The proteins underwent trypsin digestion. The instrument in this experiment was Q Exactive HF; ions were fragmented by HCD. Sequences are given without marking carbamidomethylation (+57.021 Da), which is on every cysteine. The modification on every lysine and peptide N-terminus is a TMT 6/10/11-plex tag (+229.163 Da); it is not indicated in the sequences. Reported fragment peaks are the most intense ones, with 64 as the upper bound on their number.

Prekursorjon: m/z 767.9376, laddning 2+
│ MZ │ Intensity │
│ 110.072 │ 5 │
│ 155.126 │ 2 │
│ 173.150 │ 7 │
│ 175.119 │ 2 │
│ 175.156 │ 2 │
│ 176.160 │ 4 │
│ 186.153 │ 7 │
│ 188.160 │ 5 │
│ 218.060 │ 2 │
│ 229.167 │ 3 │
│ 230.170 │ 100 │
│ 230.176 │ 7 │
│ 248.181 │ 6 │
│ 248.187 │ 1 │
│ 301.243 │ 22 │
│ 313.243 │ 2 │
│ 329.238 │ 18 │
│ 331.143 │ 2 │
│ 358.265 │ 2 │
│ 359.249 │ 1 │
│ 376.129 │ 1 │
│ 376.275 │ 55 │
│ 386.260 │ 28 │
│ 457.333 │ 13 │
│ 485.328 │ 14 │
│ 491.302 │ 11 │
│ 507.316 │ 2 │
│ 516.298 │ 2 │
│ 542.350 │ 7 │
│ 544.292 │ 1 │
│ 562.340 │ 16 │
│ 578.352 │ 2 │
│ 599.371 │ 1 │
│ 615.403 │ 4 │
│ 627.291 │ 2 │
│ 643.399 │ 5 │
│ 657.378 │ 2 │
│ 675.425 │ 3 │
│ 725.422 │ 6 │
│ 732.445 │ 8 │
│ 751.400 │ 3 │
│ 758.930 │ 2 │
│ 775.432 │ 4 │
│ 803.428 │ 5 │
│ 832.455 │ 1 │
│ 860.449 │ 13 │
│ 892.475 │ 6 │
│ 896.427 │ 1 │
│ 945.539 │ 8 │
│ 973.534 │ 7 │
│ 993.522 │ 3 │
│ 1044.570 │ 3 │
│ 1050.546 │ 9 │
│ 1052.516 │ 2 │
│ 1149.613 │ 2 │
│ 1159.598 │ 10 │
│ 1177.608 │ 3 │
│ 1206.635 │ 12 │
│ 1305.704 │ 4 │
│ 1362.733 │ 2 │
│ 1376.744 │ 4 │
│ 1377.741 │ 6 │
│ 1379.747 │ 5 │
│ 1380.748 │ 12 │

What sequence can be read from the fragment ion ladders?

The precursor at m/z 767.9376 with charge 2+ has a neutral mass of 1533.861 Da.

y ions read from the C-terminal end; the starting point is water plus a proton (19.018):
y1 376.275: +357.257 = K(+229.16)
y2 491.302: +115.027 = D
y3 562.340: +71.038 = A
y4 675.425: +113.085 = L/I
y5 732.445: +57.020 = G
y6 892.475: +160.030 = C(+57.02)
y7 993.522: +101.047 = T
y8 1050.546: +57.024 = G
y9 1149.613: +99.067 = V
y10 1206.635: +57.022 = G
Delta mass, final y ion to intact peptide (MH+): 328.23 = V with the terminal +229.16

We read the b series from the N-terminus, starting from a proton (1.007):
b1 329.238: +328.231 = V with the terminal +229.16
b2 386.260: +57.022 = G
b3 485.328: +99.068 = V
b4 542.350: +57.022 = G
b5 643.399: +101.049 = T
b6 803.428: +160.029 = C(+57.02)
b7 860.449: +57.021 = G
b8 973.534: +113.085 = L/I
b9 1044.570: +71.036 = A
b10 1159.598: +115.028 = D
Mass difference, last b ion to MH+ minus H2O: 357.26 = K(+229.16)

Assigned peptide VGVGTCGIADK, theoretical mass 1533.859 Da. The mass differences alone cannot distinguish L from I.

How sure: very strong, 99%
Matched peaks: internal CG 218.06; tag ion 230.17; a1 301.24; b1 329.24; internal CGI 331.14; a2 358.27; y1-NH3 359.25; internal GTCG 376.13; y1 376.28; b2 386.26; a3 457.33; b3 485.33; y2 491.30; b4 542.35; y3 562.34; a5 615.40; b5 643.40; y4 675.43; y5 732.45; parent-H2O 2+ 758.93; a6 775.43; b6 803.43; a7 832.46; b7 860.45; y6 892.48; a8 945.54; b8 973.53; y7 993.52; b9 1044.57; y8 1050.55; y9 1149.61; b10 1159.60; y10 1206.64